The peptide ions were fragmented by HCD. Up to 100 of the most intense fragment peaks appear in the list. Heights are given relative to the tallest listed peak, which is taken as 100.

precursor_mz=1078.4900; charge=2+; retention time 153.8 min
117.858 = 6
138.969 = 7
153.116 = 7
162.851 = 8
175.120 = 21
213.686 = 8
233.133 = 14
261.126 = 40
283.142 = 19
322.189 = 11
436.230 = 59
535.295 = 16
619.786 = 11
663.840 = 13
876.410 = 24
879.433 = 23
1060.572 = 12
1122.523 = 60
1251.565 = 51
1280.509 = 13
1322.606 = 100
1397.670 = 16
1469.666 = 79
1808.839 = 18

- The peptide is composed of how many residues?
  Its length is 19 residues.

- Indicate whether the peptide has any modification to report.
  Yes. The peptide carries the following: oxidation on M1.

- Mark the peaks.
  175.12 → y1 +R
322.19 → y2 +F
436.23 → y3 +N
535.30 → y4 +V
879.43 → y7 +TNE
1122.52 → y9 +NE
1251.57 → y10 +E
1322.61 → y11 +A
1469.67 → y12 +F
876.41 → y15²⁺ +PGQ
1808.84 → y16 +G
261.13 → b2 +M[Oxidation]L
233.13 → a2
283.14 → PGQ internal

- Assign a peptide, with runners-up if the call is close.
  1. M[Oxidation]LSGPGQFAENETNEVNFR - 99%

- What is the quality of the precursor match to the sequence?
  The deviation from the calculated m/z of 1078.4893 is +0.7 ppm.

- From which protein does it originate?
  Elongin-C (ELOC, Q15369), residues 45 to 63.

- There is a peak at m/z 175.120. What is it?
  Peak at m/z 175.120, assigned y1: the last residue (R), charge 1+.

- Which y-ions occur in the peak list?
  y1, y2, y3, y4, y7, y9, y10, y11, y12, y15 and y16.